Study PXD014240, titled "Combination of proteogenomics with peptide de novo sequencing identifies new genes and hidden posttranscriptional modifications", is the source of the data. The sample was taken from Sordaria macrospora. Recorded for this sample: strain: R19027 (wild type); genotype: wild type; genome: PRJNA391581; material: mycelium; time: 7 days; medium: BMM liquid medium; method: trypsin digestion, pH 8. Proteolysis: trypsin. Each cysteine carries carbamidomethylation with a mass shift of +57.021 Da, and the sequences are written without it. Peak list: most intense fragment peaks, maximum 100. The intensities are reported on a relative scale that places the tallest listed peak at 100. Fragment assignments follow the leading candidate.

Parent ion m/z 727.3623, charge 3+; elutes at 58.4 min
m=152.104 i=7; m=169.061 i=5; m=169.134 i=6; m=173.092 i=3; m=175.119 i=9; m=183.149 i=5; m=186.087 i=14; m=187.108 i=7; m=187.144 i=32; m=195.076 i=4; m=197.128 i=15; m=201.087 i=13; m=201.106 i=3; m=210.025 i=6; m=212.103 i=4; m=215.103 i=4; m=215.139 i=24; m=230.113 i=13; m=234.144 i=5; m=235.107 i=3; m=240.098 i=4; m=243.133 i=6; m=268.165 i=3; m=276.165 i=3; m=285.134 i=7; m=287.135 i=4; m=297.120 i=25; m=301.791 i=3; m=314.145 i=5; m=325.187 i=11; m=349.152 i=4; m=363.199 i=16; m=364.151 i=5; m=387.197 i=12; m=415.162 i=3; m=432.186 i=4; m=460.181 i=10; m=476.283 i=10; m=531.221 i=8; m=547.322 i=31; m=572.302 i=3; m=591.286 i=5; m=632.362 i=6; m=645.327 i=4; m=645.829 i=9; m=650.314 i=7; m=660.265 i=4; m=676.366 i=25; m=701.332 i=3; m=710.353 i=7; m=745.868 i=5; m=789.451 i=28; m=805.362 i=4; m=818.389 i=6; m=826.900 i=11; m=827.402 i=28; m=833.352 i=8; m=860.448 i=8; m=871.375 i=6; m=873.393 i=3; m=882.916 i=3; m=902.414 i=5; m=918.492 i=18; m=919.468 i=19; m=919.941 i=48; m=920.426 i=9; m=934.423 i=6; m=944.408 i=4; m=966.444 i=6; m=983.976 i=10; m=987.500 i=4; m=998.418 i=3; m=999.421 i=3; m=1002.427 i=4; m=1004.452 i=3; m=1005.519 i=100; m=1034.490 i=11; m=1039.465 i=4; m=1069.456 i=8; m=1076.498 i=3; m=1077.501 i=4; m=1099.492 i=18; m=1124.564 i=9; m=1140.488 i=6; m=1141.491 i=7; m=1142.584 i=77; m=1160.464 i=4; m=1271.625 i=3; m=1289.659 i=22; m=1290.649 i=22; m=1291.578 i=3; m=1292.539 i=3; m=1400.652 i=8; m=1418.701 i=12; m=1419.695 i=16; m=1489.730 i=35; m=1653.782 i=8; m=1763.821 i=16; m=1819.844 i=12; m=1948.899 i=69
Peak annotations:
y1 175.119
y2 276.165
y3 363.199
y4 476.283
y5 547.322
y6 676.366
y7 789.451
y8 918.492
y9 1005.519
y10 1142.584
y11 1289.659
y11²⁺ 645.327
y12 1418.701
y13 1489.730
y14²⁺ 826.900
b2 215.139
y9-H2O 987.500
y10-H2O 1124.564
y11-H2O 1271.625
y12-NH3²⁺ 701.332
y14-NH3²⁺ 818.389
y15-NH3 1763.821
y16-H2O 1819.844
y17-NH3 1948.899
b2-H2O 197.128
b3-H2O 325.187
a2 187.144
internal AE-CO 173.092
internal QG 186.087
internal AE 201.087
internal TQ-H2O 212.103
internal TQ 230.113
internal YA 235.107
internal EL 243.133
internal FH 285.134
internal TQG 287.135
internal QGQ 314.145
internal GQY 349.152
internal YAE 364.151
y12+i 1419.695
Call: LTQGQYAEFHSELEALSTR
Certainty: confident
Monoisotopic mass: 2179.0546 Da; Mass error: +4.8 ppm; Intensity explained: 60%; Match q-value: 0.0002; Protein: CSN8/PSMD8/EIF3K domain-containing protein (SMACR_03534, A0A8S9A2V4); Organism: Sordaria macrospora; Precursor neutral mass: 2179.065 Da; Cleavage: one end was not made by the enzyme; Stretches of unproven order: L1-T2, Q3-Q5